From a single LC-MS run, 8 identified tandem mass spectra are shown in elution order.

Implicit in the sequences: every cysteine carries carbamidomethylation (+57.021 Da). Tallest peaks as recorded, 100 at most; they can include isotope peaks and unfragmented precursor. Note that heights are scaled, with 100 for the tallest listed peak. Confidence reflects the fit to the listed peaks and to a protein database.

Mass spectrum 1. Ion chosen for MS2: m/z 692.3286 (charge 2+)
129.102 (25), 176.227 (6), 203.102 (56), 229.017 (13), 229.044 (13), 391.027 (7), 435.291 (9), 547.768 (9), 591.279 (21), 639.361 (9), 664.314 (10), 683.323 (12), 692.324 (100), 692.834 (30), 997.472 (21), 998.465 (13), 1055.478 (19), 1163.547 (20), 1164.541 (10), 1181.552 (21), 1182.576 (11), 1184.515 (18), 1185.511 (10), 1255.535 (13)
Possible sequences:
- KAEGPGRGDEPSPS, probability 0.90
Explained intensity: 69%
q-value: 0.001
Interpreted peaks:
- 203.102: y(2)
- 547.768: b(11)^2
- 591.279: b(12)^2
- 683.323: p-H2O^2
- 692.324: p^2
- 997.472: b(10)
- 1055.478: y(11)
- 1163.547: b(12)-H2O
- 1164.541: b(12)-H2O 13C
- 1181.552: b(12)
- 1184.515: y(12)
- 1185.511: y(12) 13C
- 1255.535: y(13)

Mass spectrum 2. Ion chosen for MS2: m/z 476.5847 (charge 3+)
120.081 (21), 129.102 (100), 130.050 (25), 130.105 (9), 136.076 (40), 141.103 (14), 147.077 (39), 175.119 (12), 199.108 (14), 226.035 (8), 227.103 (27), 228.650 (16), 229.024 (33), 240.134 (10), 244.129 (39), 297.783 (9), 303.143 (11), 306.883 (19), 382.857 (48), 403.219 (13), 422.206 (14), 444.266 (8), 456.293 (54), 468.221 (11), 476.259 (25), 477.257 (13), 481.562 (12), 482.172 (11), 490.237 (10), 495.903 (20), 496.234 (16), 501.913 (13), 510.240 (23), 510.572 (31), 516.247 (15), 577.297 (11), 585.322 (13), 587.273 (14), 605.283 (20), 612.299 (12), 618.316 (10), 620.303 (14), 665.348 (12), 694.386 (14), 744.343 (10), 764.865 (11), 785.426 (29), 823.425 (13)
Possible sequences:
- KHHPEDVEPALR, probability 0.90
Explained intensity: 13%
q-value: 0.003
Interpreted peaks:
- 175.119: y(1)
- 228.650: y(4)^2
- 403.219: b(3)
- 422.206: b(7)^2
- 456.293: y(4)
- 618.316: b(11)-H2O^2
- 744.343: b(6)

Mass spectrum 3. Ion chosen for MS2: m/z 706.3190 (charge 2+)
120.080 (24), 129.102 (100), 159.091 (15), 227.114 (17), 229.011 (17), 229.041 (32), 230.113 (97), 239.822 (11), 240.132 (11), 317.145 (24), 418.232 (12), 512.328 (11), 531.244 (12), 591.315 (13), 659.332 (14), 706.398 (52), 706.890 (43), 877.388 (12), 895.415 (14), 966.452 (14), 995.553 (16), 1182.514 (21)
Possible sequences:
- KDSGSSSVFAESPGG, probability 0.90
Explained intensity: 30%
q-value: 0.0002
Interpreted peaks:
- 120.080: immonium F
- 230.113: y(3)
- 317.145: y(4)
- 895.415: b(9)
- 966.452: b(10)

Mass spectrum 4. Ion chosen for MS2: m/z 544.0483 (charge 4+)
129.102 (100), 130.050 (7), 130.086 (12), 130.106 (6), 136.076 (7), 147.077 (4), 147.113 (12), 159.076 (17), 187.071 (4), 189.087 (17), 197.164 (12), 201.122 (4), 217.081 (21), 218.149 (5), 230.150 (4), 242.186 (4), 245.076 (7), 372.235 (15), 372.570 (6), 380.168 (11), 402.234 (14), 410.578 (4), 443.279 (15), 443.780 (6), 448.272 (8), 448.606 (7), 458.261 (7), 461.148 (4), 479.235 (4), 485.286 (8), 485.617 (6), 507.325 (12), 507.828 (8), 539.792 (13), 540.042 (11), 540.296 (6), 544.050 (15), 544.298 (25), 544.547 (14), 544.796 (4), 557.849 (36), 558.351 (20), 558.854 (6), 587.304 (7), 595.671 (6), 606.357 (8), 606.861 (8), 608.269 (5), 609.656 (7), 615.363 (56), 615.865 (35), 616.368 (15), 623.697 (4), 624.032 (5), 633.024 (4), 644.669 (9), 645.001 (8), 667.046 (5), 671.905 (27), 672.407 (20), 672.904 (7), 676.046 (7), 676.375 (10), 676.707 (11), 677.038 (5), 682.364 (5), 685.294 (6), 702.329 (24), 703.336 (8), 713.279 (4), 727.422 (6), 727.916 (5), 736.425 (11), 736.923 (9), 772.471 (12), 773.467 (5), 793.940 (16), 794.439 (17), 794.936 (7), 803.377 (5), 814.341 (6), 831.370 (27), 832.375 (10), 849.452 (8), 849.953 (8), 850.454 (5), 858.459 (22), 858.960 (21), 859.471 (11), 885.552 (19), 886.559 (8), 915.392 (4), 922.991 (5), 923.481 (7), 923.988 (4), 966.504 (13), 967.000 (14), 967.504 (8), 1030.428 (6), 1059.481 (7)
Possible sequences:
- KISEEDELDTKLTRIPSAK, probability 0.99
Explained intensity: 84%
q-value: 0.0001
Interpreted peaks:
- 129.102: y(1)-H2O
- 130.086: y(1)-NH3
- 130.106: y(1)-H2O 13C
- 147.113: y(1)
- 159.076: int. SA
- 189.087: int. SE-CO
- 201.122: y(2)-NH3
- 217.081: int. SE
- 218.149: y(2)
- 230.150: int. TK
- 242.186: b(2)
- 245.076: int. ED
- 372.235: y(10)^3
- 372.570: y(10)^3 13C
- 402.234: y(4)
- 410.578: y(11)^3
- 443.279: y(8)^2
- 443.780: y(8)^2 13C
- 448.272: y(12)^3
- 448.606: y(12)^3 13C
- 458.261: b(4)
- 461.148: int. SEED
- 507.325: y(9)^2
- 507.828: y(9)^2 13C
- 539.792: p-NH3^4
- 540.042: p-NH3^4 13C
- 540.296: p-NH3^4 13C2
- 544.050: p^4
- 544.298: p^4 13C
- 544.547: p^4 13C2
- 544.796: p^4 13C3
- 557.849: y(10)^2
- 558.351: y(10)^2 13C
- 558.854: y(10)^2 13C2
- 587.304: b(5)
- 606.357: y(11)-H2O^2
- 606.861: y(11)-H2O^2 13C
- 615.363: y(11)^2
- 615.865: y(11)^2 13C
- 616.368: y(11)^2 13C2
- 644.669: y(17)^3
- 645.001: y(17)^3 13C
- 671.905: y(12)^2
- 672.407: y(12)^2 13C
- 672.904: y(12)^2 13C2
- 682.364: y(18)^3
- 702.329: b(6)
- 703.336: b(6) 13C
- 727.422: y(13)-H2O^2
- 736.425: y(13)^2
- 736.923: y(13)^2 13C
- 772.471: y(7)
- 773.467: y(7) 13C
- 793.940: y(14)^2
- 794.439: y(14)^2 13C
- 794.936: y(14)^2 13C2
- 803.377: a(7)
- 814.341: b(7)-NH3
- 831.370: b(7)
- 832.375: b(7) 13C
- 849.452: y(15)-H2O^2
- 849.953: y(15)-H2O^2 13C
- 850.454: y(15)-H2O^2 13C2
- 858.459: y(15)^2
- 858.960: y(15)^2 13C
- 885.552: y(8)
- 886.559: y(8) 13C
- 922.991: y(16)^2
- 966.504: y(17)^2
- 967.000: y(17)^2 13C
- 967.504: y(17)^2 13C2
- 1059.481: b(9)

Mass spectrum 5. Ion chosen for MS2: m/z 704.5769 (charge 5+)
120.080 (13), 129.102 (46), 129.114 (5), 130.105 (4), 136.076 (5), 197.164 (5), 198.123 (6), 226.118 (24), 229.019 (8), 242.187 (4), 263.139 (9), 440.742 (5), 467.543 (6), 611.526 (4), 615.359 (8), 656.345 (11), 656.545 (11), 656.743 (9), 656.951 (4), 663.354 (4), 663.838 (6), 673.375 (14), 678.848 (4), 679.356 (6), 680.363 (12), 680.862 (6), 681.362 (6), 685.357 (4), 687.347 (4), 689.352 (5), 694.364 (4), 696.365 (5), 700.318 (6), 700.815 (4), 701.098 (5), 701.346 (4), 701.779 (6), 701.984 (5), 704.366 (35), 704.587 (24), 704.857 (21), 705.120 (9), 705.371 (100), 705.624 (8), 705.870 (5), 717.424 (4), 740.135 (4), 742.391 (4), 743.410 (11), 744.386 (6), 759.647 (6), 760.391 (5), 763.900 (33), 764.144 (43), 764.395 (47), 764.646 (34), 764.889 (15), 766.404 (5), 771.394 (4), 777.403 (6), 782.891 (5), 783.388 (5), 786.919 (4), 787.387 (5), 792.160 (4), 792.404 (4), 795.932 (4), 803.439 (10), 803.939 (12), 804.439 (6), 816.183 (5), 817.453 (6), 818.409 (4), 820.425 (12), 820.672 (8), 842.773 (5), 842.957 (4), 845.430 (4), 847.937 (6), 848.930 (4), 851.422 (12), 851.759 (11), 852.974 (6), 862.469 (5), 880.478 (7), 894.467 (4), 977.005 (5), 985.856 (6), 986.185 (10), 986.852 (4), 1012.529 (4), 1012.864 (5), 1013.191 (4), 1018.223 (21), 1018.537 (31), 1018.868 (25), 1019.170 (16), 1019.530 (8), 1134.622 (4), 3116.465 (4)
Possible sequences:
- KLPQPPSHREAIVNSCVFVHQTLHQANARLA, probability 0.90
Explained intensity: 17%
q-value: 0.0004
Interpreted peaks:
- 120.080: immonium F
- 129.114: immonium R
- 242.187: b(2)
- 440.742: y(8)^2
- 615.359: y(6)
- 656.345: y(29)^5
- 656.545: y(29)^5 13C
- 656.743: y(29)^5 13C2
- 680.363: y(12)^2
- 680.862: y(12)^2 13C
- 681.362: y(12)^2 13C2
- 689.352: y(18)^3
- 743.410: y(7)
- 766.404: b(20)^3
- 803.439: y(14)^2
- 803.939: y(14)^2 13C
- 804.439: y(14)^2 13C2
- 842.773: b(22)^3
- 852.974: y(15)^2
- 880.478: y(8)
- 985.856: y(26)^3
- 986.185: y(26)^3 13C

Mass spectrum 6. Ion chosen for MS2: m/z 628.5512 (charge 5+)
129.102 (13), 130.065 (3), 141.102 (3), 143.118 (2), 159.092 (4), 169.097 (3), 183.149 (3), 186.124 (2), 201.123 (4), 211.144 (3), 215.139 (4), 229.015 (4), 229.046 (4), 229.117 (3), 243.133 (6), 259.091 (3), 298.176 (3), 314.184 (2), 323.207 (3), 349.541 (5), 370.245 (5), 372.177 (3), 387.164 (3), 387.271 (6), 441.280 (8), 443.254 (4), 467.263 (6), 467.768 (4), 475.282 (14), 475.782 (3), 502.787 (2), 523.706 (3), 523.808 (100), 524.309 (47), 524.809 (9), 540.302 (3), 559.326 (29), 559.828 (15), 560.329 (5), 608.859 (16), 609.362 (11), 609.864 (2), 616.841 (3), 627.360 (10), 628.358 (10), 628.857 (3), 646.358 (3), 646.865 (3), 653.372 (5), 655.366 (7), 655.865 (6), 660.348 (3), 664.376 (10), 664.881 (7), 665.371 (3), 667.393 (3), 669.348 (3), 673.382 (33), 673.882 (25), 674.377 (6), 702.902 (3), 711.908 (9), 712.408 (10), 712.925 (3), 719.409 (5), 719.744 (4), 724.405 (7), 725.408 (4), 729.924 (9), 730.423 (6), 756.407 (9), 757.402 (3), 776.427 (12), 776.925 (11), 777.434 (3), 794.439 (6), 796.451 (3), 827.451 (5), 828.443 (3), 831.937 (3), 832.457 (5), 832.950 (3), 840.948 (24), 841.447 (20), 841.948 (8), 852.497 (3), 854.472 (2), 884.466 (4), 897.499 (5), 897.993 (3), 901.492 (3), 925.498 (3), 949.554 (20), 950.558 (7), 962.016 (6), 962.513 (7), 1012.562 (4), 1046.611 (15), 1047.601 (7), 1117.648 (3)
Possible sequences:
- KAAVAWEAGKPLSIEEIEVAPPKAHEVRI, probability 0.99
Explained intensity: 84%
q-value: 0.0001
Interpreted peaks:
- 141.102: int. AP-CO
- 159.092: immonium W
- 169.097: int. AP
- 183.149: int. PL-CO
- 186.124: int. GK
- 201.123: int. LS
- 211.144: int. PL
- 215.139: int. IE-CO
- 229.117: int. EV
- 243.133: int. IE
- 259.091: int. EE
- 298.176: int. PLS
- 314.184: b(6)^2
- 323.207: int. PPK
- 349.541: y(9)^3
- 370.245: b(4)
- 372.177: int. IEE
- 387.164: int. AWE
- 387.271: y(3)
- 441.280: b(5)
- 475.282: y(8)^2
- 475.782: y(8)^2 13C
- 523.808: y(9)^2
- 524.309: y(9)^2 13C
- 524.809: y(9)^2 13C2
- 540.302: int. PLSIE
- 559.326: y(10)^2
- 559.828: y(10)^2 13C
- 560.329: y(10)^2 13C2
- 608.859: y(11)^2
- 609.362: y(11)^2 13C
- 609.864: y(11)^2 13C2
- 646.358: b(13)-H2O^2
- 646.865: b(13)-H2O^2 13C
- 653.372: y(5)
- 655.366: b(13)^2
- 655.865: b(13)^2 13C
- 660.348: int. PPKAHE
- 664.376: y(12)-H2O^2
- 664.881: y(12)-H2O^2 13C
- 669.348: int. PLSIEE
- 673.382: y(12)^2
- 673.882: y(12)^2 13C
- 674.377: y(12)^2 13C2
- 702.902: b(14)-H2O^2
- 711.908: b(14)^2
- 712.408: b(14)^2 13C
- 724.405: y(6)
- 725.408: y(6) 13C
- 729.924: y(13)^2
- 730.423: y(13)^2 13C
- 756.407: b(7)
- 776.427: b(15)^2
- 776.925: b(15)^2 13C
- 794.439: y(14)^2
- 827.451: b(8)
- 831.937: b(16)-H2O^2
- 840.948: b(16)^2
- 841.447: b(16)^2 13C
- 841.948: b(16)^2 13C2
- 852.497: y(7)
- 884.466: b(9)
- 897.499: b(17)^2
- 897.993: b(17)^2 13C
- 949.554: y(8)
- 950.558: y(8) 13C
- 962.016: b(18)^2
- 962.513: b(18)^2 13C
- 1012.562: b(10)
- 1046.611: y(9)
- 1117.648: y(10)

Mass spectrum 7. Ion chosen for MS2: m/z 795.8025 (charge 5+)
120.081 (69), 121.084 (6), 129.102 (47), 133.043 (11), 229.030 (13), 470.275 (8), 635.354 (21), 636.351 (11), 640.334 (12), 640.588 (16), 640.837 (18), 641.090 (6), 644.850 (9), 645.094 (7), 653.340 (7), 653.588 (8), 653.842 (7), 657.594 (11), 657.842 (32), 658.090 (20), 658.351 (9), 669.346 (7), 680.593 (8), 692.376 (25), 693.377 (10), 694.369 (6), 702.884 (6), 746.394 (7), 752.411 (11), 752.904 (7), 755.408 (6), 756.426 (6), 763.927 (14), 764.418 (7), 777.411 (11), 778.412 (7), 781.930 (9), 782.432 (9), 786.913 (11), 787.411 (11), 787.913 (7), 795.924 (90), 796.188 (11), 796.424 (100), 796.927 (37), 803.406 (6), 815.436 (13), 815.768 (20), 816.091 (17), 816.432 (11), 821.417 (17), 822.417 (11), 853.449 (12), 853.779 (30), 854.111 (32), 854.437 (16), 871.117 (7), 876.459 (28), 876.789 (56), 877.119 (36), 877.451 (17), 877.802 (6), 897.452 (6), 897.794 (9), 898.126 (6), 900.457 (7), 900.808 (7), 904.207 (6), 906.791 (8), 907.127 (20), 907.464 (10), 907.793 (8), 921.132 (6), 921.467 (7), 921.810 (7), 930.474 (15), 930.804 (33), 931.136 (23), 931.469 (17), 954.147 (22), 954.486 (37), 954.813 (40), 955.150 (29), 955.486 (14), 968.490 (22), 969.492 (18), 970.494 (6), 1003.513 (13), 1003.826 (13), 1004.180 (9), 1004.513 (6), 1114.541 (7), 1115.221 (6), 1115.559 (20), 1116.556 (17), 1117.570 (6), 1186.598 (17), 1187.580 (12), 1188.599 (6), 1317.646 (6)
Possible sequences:
- KVINSVDIKQSRPYRLATGSDDNCAAFFEGPPFKF, probability 0.90
Explained intensity: 41%
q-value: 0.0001
Interpreted peaks:
- 120.081: immonium F
- 121.084: immonium F 13C
- 133.043: immonium C(cam)
- 470.275: int. PPFK
- 635.354: y(5)
- 692.376: y(6)
- 693.377: y(6) 13C
- 756.426: b(7)
- 803.406: y(7)-H2O
- 815.436: b(22)^3
- 815.768: b(22)^3 13C
- 821.417: y(7)
- 822.417: y(7) 13C
- 853.449: b(23)^3
- 853.779: b(23)^3 13C
- 854.111: b(23)^3 13C2
- 906.791: b(24)^3
- 907.127: b(24)^3 13C
- 907.464: b(24)^3 13C2
- 907.793: b(24)^3 13C3
- 930.474: b(25)^3
- 930.804: b(25)^3 13C
- 931.136: b(25)^3 13C2
- 931.469: b(25)^3 13C3
- 954.147: b(26)^3
- 954.486: b(26)^3 13C
- 954.813: b(26)^3 13C2
- 955.150: b(26)^3 13C3
- 968.490: y(8)
- 969.492: y(8) 13C
- 970.494: y(8) 13C2
- 1115.559: y(9)
- 1116.556: y(9) 13C
- 1186.598: y(10)

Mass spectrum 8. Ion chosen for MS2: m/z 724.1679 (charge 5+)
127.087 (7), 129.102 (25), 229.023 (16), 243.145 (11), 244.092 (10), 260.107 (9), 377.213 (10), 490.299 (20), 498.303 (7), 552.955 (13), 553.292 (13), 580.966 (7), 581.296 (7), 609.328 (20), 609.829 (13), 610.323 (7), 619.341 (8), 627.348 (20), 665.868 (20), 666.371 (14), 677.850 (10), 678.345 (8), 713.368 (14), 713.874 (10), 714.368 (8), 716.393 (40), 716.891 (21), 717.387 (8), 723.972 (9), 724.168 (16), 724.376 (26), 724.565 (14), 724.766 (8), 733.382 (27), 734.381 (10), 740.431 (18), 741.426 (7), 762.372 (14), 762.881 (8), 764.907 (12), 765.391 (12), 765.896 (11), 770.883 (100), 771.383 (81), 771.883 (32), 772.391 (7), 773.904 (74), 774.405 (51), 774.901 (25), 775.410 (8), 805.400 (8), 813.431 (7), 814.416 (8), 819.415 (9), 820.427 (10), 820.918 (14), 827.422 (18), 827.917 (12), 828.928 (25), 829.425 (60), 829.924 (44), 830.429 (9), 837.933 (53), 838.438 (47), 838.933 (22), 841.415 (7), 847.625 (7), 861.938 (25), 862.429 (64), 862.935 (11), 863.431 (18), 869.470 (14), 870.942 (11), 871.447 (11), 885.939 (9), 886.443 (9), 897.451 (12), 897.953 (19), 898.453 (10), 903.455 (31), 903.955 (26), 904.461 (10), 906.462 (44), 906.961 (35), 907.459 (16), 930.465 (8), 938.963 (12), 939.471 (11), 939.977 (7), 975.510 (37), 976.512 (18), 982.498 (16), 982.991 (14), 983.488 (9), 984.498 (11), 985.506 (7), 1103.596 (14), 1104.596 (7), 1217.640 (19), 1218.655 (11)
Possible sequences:
- KQLQELEDKQNADISAMQDTINKLENELRTT, probability 0.99
Explained intensity: 86%
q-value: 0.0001
Interpreted peaks:
- 243.145: int. NK
- 244.092: int. QD
- 260.107: int. MQ
- 377.213: y(3)
- 490.299: y(4)
- 498.303: b(4)
- 580.966: b(15)^3
- 581.296: b(15)^3 13C
- 609.328: y(10)^2
- 609.829: y(10)^2 13C
- 610.323: b(5)-NH3
- 619.341: y(5)
- 627.348: b(5)
- 665.868: y(11)^2
- 666.371: y(11)^2 13C
- 677.850: b(11)^2
- 713.368: b(12)^2
- 713.874: b(12)^2 13C
- 716.393: y(12)^2
- 716.891: y(12)^2 13C
- 717.387: y(12)^2 13C2
- 724.168: p^5
- 733.382: y(6)
- 734.381: y(6) 13C
- 740.431: b(6)
- 762.372: b(13)-NH3^2
- 762.881: b(13)-NH3^2 13C
- 764.907: y(13)-H2O^2
- 765.391: y(13)-NH3^2
- 765.896: y(13)-NH3^2 13C
- 770.883: b(13)^2
- 771.383: b(13)^2 13C
- 771.883: b(13)^2 13C2
- 772.391: b(13)^2 13C3
- 773.904: y(13)^2
- 774.405: y(13)^2 13C
- 774.901: y(13)^2 13C2
- 775.410: y(13)^2 13C3
- 827.422: b(14)^2
- 827.917: b(14)^2 13C
- 828.928: y(14)-H2O^2
- 829.425: y(14)-NH3^2
- 829.924: y(14)-NH3^2 13C
- 830.429: y(14)-NH3^2 13C2
- 837.933: y(14)^2
- 838.438: y(14)^2 13C
- 838.933: y(14)^2 13C2
- 861.938: b(15)-H2O^2
- 862.429: y(7)
- 863.431: y(7) 13C
- 869.470: b(7)
- 870.942: b(15)^2
- 871.447: b(15)^2 13C
- 897.451: b(16)-H2O^2
- 897.953: b(16)-NH3^2
- 898.453: b(16)-NH3^2 13C
- 903.455: y(15)^2
- 903.955: y(15)^2 13C
- 904.461: y(15)^2 13C2
- 906.462: b(16)^2
- 906.961: b(16)^2 13C
- 907.459: b(16)^2 13C2
- 930.465: y(16)-NH3^2
- 938.963: y(16)^2
- 939.471: y(16)^2 13C
- 939.977: y(16)^2 13C2
- 975.510: y(8)
- 976.512: y(8) 13C
- 982.498: y(17)^2
- 982.991: y(17)^2 13C
- 983.488: y(17)^2 13C2
- 984.498: b(8)
- 985.506: b(8) 13C
- 1103.596: y(9)
- 1104.596: y(9) 13C
- 1217.640: y(10)

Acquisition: Material from Homo sapiens was analysed. Sarkosyl-insoluble pellets from frontal cortex of Alzheimer's disease brains were analysed by quantitative proteomics to measure amyloid-beta and tau peptides and their modifications. All runs are from AD brains; there is no control group. The sample: material: frontal cortex; clinical group: Alzheimer's disease. Digestion protease: Lys-N. Mass spectrometer Orbitrap Eclipse, fragmentation HCD.